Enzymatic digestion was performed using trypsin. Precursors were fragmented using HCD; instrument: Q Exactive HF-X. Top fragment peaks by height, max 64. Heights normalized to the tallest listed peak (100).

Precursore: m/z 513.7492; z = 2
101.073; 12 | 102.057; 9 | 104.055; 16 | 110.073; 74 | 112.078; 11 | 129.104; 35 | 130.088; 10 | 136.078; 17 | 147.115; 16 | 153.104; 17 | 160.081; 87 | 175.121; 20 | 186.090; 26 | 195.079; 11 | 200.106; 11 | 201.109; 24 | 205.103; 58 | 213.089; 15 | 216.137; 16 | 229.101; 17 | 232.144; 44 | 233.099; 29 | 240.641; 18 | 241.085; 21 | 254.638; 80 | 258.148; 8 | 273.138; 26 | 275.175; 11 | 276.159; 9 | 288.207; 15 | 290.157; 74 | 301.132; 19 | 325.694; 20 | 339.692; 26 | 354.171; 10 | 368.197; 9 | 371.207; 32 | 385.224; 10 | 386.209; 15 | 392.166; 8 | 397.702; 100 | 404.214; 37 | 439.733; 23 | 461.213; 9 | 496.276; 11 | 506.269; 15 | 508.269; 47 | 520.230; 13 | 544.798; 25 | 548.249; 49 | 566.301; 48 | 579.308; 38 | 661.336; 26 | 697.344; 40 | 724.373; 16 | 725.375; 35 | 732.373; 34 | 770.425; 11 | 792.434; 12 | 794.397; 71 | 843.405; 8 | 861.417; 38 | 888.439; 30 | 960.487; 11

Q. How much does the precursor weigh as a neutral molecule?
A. From (m/z − 1.00728) × 2 we get 1025.484 Da.

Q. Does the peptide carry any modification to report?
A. No, none.

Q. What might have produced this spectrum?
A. MTPMYQQK
Chance of being right: 99%
Could also be: nothing close

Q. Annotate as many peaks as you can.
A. 147.115 y1; 275.175 y2; 566.301 y4; 697.344 y5; 794.397 y6; 397.702 y6++; 233.099 b2; 129.104 y1-H2O; 130.088 y1-NH3; 258.148 y2-NH3; 385.224 y3-H2O; 386.209 y3-NH3; 205.103 a2; 520.230 int(PMYQ); 101.073 Q immonium; 104.055 M immonium; 136.078 Y immonium
Looks chimeric with: RVDHAVEALSNDGR [z=3] - 175.121 y1; 232.144 y2; 371.207 b3; 461.213 y4; 508.269 b4; 548.249 y5; 579.308 b5; 661.336 y6; 732.373 y7; 861.417 y8; 960.487 y9